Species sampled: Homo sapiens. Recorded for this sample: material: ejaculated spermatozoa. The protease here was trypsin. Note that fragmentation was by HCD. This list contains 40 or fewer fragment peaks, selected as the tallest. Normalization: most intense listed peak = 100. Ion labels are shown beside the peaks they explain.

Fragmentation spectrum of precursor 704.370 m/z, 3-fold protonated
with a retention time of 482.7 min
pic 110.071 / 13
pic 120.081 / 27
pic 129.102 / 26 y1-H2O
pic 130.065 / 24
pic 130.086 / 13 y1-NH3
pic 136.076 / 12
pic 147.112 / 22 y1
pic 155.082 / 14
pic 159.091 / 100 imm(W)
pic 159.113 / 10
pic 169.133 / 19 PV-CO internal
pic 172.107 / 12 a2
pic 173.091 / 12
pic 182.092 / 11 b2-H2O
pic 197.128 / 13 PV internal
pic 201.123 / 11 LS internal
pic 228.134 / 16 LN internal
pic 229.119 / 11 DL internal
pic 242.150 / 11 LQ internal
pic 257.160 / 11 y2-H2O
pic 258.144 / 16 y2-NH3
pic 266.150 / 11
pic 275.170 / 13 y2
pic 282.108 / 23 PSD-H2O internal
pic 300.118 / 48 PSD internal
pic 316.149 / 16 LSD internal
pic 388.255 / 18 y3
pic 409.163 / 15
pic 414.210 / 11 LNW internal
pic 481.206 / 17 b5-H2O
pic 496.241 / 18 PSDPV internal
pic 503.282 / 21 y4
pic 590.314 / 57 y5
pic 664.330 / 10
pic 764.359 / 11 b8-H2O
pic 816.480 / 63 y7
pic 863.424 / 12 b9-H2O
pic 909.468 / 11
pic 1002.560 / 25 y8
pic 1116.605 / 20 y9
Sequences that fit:
1) QAPSDPVSVLNWLLSDLQK at M+1 [65%]
2) QAPSDPVSVLN(deam)WLLSDLQK [25%]
From protein: A-kinase anchor protein 4 (AKAP4, Q5JQC9)
Residues: 102-120
Taxon: Homo sapiens
Observed mass: 2110.088 Da (M+1 peak)